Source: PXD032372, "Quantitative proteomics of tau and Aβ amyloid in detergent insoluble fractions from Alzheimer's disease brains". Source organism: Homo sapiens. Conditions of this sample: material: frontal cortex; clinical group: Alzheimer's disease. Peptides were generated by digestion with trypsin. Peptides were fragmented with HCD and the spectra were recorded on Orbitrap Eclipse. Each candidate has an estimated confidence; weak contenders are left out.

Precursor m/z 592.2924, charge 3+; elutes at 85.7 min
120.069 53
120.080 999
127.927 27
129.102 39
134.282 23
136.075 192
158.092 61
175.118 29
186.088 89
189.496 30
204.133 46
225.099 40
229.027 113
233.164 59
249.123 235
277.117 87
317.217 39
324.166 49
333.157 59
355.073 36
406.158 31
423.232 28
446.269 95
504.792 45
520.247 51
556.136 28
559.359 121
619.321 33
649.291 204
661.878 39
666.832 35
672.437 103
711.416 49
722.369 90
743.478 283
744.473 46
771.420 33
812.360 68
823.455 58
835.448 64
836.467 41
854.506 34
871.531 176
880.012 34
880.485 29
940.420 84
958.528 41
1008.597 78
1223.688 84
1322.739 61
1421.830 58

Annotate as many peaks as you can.
204.13 (y2 +GK); 317.22 (y3 +L); 446.27 (y4 +E); 722.37 (y6 +FE); 835.45 (y7 +L); 520.25 (b4); 649.29 (b5 +E); 812.36 (b6 +Y); 940.42 (b7 +Q); 129.10 (y1-H2O); 249.12 (int FT); 277.12 (int FE); 406.16 (int FEE); 120.08 (immonium F); 136.08 (immonium Y)

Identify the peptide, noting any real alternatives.
1. RFTDEYQLFEELGK, very strong, 99%

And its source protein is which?
Calcium/calmodulin-dependent protein kinase type II subunit delta (CAMK2D, Q13557), residues 9 to 22.